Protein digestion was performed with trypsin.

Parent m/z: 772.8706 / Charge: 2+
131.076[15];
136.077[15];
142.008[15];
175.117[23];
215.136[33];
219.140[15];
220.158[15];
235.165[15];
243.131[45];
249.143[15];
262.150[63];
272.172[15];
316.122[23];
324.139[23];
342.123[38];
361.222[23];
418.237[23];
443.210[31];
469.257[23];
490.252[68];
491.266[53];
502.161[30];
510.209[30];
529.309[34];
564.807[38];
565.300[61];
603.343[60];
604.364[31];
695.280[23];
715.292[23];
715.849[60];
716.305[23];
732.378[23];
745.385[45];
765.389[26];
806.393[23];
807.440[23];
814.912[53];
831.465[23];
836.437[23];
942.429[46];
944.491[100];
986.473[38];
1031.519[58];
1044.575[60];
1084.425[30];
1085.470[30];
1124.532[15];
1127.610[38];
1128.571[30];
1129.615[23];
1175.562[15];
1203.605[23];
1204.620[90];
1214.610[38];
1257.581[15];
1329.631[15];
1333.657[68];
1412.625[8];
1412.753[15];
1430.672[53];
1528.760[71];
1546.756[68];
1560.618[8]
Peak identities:
y1: 175.117
y2: 262.150
b3: 342.123
y3: 361.222
y4: 490.252
b4: 502.161
y5: 603.343
b6: 715.292
b8: 942.429
y8: 944.491
y10: 1203.605
y12-17: 1412.625
Interpretation: DPEC[Carbamidomethyl]VNNLLEVSR [0.99]
Modifications: carbamidomethylation on C4
Theoretical neutral mass: 1543.7301 Da
Error: -2.2 ppm
Explained intensity: 23%
Cleavages seen: 9 of 12
Precursor neutral mass: 1543.727 Da